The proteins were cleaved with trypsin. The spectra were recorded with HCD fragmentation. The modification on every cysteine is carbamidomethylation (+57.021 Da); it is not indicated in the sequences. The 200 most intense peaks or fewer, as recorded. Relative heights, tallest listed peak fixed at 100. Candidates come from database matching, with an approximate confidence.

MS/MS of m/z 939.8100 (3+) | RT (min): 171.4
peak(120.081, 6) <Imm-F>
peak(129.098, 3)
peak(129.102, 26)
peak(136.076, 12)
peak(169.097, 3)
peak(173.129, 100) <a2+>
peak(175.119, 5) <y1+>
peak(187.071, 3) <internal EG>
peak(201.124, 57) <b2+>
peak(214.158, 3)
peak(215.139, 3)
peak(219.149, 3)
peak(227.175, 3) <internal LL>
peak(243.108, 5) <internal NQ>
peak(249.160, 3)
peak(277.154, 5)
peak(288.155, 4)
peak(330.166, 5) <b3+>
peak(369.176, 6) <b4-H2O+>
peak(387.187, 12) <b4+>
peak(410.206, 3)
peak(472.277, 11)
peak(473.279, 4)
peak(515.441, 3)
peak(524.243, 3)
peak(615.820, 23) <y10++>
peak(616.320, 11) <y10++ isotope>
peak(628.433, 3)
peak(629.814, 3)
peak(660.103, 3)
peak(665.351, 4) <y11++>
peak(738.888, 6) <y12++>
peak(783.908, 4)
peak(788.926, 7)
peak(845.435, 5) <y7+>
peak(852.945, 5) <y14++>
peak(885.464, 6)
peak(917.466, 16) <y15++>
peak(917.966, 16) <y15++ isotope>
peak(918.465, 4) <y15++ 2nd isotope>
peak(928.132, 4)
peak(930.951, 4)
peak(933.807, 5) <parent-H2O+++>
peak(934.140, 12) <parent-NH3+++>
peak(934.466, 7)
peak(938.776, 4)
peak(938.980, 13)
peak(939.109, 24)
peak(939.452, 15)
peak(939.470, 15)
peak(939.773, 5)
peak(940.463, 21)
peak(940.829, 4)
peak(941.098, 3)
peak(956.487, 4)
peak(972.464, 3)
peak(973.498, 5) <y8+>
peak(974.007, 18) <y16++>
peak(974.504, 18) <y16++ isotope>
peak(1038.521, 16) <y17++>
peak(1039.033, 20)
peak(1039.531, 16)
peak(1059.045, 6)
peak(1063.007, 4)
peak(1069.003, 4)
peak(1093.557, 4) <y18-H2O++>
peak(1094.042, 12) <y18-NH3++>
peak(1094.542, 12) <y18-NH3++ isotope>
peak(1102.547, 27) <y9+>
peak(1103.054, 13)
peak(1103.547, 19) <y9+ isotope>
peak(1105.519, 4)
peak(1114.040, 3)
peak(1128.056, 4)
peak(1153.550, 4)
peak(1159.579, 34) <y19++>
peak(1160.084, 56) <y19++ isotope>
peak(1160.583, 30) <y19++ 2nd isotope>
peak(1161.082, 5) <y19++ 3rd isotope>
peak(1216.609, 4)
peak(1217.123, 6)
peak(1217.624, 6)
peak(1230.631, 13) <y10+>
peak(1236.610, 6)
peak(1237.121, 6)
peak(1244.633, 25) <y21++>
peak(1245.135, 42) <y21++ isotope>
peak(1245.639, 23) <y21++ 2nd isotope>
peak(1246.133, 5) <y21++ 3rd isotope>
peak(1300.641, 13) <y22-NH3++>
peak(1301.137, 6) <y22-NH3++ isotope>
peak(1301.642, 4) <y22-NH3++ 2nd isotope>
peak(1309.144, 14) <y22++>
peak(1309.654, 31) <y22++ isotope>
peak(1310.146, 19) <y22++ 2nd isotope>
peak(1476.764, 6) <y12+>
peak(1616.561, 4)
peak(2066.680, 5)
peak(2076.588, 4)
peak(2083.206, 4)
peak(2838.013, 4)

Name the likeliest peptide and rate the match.
SLEGLNQELEEVFVKEQGEEELLR (very high)

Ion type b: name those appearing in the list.
b2, b3 and b4.

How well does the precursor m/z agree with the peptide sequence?
That is an error of +0.1 ppm, since the calculated m/z is 939.8099.